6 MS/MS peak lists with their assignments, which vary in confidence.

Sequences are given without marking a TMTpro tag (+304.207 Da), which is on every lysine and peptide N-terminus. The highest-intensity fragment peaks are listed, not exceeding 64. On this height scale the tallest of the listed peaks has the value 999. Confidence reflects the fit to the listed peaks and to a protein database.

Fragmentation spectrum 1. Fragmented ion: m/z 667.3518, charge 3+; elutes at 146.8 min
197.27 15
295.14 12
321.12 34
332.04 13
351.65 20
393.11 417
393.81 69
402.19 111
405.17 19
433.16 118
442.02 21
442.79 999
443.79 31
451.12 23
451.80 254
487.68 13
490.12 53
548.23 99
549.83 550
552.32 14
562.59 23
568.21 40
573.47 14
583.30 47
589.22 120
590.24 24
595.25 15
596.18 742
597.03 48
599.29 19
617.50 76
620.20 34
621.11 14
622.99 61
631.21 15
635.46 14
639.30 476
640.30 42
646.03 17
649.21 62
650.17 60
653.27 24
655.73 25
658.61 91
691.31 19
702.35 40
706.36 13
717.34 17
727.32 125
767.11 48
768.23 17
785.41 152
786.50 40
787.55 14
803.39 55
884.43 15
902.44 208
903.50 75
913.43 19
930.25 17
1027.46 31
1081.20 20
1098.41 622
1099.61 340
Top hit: NAVITVPAYFNDSQ(deam)R
Conf.: tentative, 50%
Close rivals: NAVITVPAYFN(deam)DSQR (tentative, 45%)
Too few site-determining ions to place the modification firmly.
Peak assignments (first sequence): b5^2 (402.19) | b6^2 (451.80) | b2 (490.12) | y9^2 (549.83) | b3 (589.22) | b9^2 (617.50) | y5 (620.20) | y5 iso1 (621.11) | b4 (702.35) | y6 (767.11) | y6 iso1 (768.23) | b5-H2O (785.41) | b5-H2O iso1 (786.50) | b5 (803.39) | b6 (902.44) | b6 iso1 (903.50) | y7 (930.25) | y9 (1098.41) | y9 iso1 (1099.61)

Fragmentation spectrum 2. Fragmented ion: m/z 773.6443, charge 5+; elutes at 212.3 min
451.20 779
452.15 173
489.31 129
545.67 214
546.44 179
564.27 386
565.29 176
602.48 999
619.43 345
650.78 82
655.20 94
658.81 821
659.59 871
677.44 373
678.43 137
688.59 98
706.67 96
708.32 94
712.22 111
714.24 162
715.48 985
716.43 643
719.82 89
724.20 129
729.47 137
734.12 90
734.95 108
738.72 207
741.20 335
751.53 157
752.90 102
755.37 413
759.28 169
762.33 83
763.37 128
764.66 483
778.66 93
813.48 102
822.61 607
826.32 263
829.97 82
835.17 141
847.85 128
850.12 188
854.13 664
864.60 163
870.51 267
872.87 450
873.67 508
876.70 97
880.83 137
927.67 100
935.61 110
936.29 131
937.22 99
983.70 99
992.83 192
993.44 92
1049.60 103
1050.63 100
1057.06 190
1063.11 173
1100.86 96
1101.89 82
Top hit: SENVQDLLLLDVTPLSLGIETAGGVM(ox)TVLIK via the M+1 peak
Conf.: tentative, 60%
Close rivals: other (tentative, 40%)
Peak assignments: y1 (451.20) | y1 iso1 (452.15) | y2 (564.27) | y2 iso1 (565.29) | y9^2 (619.43) | y3 (677.44) | y3 iso1 (678.43)

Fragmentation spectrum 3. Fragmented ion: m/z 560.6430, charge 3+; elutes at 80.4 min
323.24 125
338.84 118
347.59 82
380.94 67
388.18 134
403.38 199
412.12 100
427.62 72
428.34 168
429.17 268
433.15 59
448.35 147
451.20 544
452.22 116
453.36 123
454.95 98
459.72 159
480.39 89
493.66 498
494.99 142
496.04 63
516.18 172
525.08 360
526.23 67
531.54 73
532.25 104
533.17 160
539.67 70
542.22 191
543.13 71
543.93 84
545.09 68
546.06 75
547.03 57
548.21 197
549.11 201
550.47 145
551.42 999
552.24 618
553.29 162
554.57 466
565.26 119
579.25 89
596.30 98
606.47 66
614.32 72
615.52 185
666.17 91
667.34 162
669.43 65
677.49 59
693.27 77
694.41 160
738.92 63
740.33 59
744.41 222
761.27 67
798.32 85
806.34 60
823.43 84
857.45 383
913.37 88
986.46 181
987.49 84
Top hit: FEYIEENK
Conf.: confident, 99%
Species: Mus musculus
Peak assignments: y4^2 (412.12) | b4^2 (429.17) | y1 (451.20) | b5^2 (493.66) | y6^2 (550.47) | precursor-H2O^3 (554.57) | y2 (565.26) | b7^2 (615.52) | y3 (694.41) | b3 (744.41) | y4 (823.43) | b4 (857.45) | b5 (986.46) | b5 iso1 (987.49)

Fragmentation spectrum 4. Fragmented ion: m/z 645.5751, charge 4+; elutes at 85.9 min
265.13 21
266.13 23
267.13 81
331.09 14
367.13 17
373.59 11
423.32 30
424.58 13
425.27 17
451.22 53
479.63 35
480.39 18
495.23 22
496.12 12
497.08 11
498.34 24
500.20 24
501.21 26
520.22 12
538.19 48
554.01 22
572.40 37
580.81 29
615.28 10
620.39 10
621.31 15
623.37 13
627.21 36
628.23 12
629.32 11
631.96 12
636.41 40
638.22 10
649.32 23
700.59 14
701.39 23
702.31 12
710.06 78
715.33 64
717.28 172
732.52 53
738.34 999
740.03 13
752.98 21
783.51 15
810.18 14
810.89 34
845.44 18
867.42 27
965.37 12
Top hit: NTEPVLDSDGSYFM(ox)YSK via the M+2 peak
Conf.: fairly confident, 90%
Peak assignments: y1 (451.22) | y5^2 (498.34) | y2 (538.19) | b8^2 (580.81) | b3 (649.32) | y3 (701.39) | y3 iso1 (702.31) | y10^2 (752.98)

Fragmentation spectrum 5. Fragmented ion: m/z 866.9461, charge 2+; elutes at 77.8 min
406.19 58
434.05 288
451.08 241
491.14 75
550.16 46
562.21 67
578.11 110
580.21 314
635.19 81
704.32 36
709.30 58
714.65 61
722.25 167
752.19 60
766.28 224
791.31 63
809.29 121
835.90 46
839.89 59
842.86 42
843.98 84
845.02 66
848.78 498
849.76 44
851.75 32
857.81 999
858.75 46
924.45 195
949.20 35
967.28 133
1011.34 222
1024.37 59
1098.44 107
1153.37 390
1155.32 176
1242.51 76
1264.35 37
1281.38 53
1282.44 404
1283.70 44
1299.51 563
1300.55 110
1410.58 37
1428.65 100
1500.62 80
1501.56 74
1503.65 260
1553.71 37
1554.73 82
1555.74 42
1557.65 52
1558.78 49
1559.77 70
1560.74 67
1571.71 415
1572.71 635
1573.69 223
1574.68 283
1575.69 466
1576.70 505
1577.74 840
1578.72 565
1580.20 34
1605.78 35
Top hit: EGSGSSGTGEQ(deam)K
Conf.: confident, 99%
Species: Mus musculus
Peak assignments: a1 (406.19) | b1 (434.05) | y1 (451.08) | b2 (491.14) | a3 (550.16) | y2-H2O (562.21) | b3 or y9^2 (578.11) | y2 (580.21) | b4 (635.19) | b5-H2O (704.32) | y3 (709.30) | b5 (722.25) | y4 (766.28) | b6-H2O (791.31) | b6 (809.29) | precursor-H2O^2 (857.81) | y6 (924.45) | b8-H2O (949.20) | b8 (967.28) | y7 (1011.34) | b9 (1024.37) | y8 (1098.44) | b10 (1153.37) | y9 (1155.32) | y10 (1242.51) | b11-H2O (1264.35) | y11-H2O (1281.38) | b11 (1282.44) | y11 (1299.51) | y11 iso1 (1300.55)

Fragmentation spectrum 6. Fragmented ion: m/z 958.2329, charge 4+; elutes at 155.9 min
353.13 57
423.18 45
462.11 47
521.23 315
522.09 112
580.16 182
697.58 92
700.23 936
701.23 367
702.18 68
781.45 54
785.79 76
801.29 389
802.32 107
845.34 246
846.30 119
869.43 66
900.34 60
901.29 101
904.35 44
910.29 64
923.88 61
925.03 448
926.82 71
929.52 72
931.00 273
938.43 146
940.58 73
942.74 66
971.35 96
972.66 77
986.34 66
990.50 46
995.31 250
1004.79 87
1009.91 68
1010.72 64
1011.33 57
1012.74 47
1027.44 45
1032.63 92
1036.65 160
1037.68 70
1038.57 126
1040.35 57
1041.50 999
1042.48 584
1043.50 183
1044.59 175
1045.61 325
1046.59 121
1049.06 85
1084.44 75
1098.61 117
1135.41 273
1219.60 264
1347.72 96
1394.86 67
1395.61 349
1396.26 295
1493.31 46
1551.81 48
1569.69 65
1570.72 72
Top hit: GAM(ox)PPAPVPPGTPAPPGPATMM(diox)PDGTLGLTPPTTER
Conf.: doubtful, 20%
Close rivals: GAM(ox)PPAPVPPGTPAPPGPATM(diox)MPDGTLGLTPPTTER (doubtful, 20%); other (tentative, 60%)
Too few site-determining ions to place the modification firmly.
Peak assignments (first sequence): b8^2 (521.23) | b3 (580.16) | b12^2 (697.58) | y6 (700.23) | y6 iso1 (701.23) | y7 (801.29) | y7 iso1 (802.32) | b6 (845.34) | b6 iso1 (846.30) | y9 (971.35) | y19^2 (1009.91) | b20-H2O^2 (1032.63) | b8 or b20^2 (1041.50) | y10 (1084.44) | y22^2 (1135.41) | y28^2 (1395.61) | y30^2 (1493.31)

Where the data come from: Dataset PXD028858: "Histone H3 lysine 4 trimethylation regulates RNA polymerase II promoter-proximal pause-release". Material from Mus musculus was analysed. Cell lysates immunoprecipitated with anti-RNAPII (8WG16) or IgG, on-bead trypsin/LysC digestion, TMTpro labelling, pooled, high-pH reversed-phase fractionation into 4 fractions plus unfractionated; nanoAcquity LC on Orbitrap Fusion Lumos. Sample conditions: strain: E14 embryonic stem cells, DPY30-mAID; material: cells; extract: immunoprecipitate; mixed conditions: vehicle (DMSO) 0 h and auxin 8 h; anti-RNA polymerase II and IgG control pull-downs. Protease used: trypsin. MS2 spectra: CID, acquired on Orbitrap Fusion Lumos. Fragment tolerance: 0.5 m/z.